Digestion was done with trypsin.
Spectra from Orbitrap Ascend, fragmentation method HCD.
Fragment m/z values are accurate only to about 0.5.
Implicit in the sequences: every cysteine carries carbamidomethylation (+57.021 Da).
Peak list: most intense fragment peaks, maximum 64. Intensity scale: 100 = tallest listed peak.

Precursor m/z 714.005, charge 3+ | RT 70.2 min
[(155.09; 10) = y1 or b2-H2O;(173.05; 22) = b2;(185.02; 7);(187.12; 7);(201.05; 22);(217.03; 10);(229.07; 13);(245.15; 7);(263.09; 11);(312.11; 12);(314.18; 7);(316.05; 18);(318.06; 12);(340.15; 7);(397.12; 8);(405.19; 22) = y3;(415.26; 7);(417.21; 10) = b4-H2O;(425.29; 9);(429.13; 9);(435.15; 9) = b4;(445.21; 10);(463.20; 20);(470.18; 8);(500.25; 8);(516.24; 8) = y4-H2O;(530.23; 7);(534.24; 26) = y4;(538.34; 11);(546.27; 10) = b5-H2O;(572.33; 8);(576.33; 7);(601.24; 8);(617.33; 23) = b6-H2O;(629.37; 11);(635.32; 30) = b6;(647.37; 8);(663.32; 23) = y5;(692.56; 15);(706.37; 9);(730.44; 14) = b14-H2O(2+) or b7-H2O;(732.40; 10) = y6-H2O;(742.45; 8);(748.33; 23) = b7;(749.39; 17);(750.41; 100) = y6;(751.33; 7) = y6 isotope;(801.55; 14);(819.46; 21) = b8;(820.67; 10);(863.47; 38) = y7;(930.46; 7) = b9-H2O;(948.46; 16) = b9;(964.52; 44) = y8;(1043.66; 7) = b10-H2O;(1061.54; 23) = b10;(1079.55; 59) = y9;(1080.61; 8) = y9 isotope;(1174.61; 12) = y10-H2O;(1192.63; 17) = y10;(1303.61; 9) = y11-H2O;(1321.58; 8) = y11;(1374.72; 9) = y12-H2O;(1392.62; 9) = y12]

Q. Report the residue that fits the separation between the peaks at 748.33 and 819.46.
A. That is a gap of 71.13, so it matches alanine (A) (residue mass 71.04).

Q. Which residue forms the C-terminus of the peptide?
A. Lysine, symbol K.

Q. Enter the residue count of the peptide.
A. It contains 19 residues.

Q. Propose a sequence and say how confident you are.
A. TAFDEAIAELDTLSEESYK(+8) (99%)

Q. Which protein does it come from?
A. 14-3-3 protein zeta/delta (YWHAZ, P63104), residues 194 to 212.

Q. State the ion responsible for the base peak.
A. m/z: 750.41 | Ion: y6 | Description: the last 6 residues (SEESYK), charge 1+

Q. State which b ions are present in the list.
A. b2, b4, b6, b7, b8, b9 and b10.

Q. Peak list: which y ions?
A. y3, y4, y5, y6, y7, y8, y9, y10, y11 and y12.